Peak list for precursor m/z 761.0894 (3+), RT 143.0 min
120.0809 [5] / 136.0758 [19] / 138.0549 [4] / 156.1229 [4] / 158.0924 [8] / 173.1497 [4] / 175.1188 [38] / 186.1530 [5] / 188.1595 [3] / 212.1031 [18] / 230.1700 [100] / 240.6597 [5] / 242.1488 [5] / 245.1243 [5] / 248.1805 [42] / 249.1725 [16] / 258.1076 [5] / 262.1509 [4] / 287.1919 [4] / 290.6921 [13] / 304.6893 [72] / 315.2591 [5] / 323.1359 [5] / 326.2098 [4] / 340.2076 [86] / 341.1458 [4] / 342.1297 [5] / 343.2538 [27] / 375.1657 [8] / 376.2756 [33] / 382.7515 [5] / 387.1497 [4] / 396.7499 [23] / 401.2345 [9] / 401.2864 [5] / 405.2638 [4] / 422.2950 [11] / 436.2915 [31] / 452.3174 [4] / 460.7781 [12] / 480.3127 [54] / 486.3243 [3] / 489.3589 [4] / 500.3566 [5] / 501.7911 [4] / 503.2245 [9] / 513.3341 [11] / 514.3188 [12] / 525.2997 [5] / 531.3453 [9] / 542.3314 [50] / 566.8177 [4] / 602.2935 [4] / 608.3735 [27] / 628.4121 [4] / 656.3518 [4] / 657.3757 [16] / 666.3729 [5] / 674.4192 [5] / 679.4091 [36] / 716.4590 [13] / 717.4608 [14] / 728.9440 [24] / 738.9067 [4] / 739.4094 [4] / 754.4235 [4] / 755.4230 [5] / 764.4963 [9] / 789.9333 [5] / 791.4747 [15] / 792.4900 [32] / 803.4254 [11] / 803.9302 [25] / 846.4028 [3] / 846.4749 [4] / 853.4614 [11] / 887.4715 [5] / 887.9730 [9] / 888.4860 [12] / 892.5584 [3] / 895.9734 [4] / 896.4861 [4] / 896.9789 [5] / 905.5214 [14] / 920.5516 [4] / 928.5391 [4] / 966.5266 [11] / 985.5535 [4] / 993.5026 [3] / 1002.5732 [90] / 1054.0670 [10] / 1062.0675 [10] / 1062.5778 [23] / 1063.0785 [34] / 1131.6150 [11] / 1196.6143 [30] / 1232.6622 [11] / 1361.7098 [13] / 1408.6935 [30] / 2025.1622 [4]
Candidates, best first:
  [+229.1629]-LHQALQETEPNYQVLIR (near certain, 99%)
Mods: a TMT 6/10/11-plex tag on the N-terminus; Calculated mass: 2280.2429 Da; Precursor error: +1.5 ppm; Share of listed intensity explained: 56%; Bonds covered: 15 of 16; Taxon: Homo sapiens; Stretches of unproven order: none
Annotated peaks:
- y1, 175.1188
- y3, 401.2864
- y4, 500.3566
- y5, 628.4121
- y6, 791.4747
- y7, 905.5214
- y8, 1002.5732
- y8(2+), 501.7911
- y9, 1131.6150
- y10, 1232.6622
- y11, 1361.7098
- b1, 343.2538
- b2, 480.3127
- b2(2+), 240.6597
- b3, 608.3735
- b3(2+), 304.6893
- b4, 679.4091
- b4(2+), 340.2076
- b5, 792.4900
- b5(2+), 396.7499
- b6, 920.5516
- b6(2+), 460.7781
- b7(2+), 525.2997
- b16(2+), 1054.0670
- y1-17, 158.0924
- y7-17, 888.4860
- y8-17, 985.5535
- b8-18(2+), 566.8177
- a1, 315.2591
- a2, 452.3174
- a5, 764.4963
- a6, 892.5584
- internal PN, 212.1031
- internal LQ, 242.1488
- internal QE, 258.1076
- internal EPN-18, 323.1359
- internal EPN, 341.1458
- internal PNY, 375.1657
- internal PNYQ, 503.2245
- internal PNYQV, 602.2935
- immonium Y, 136.0758
- whole tag, 230.1700

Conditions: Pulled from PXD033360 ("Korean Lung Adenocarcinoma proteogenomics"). organism=Homo sapiens. Proteolytic enzyme: trypsin. Precursors were fragmented using HCD; instrument: Q Exactive.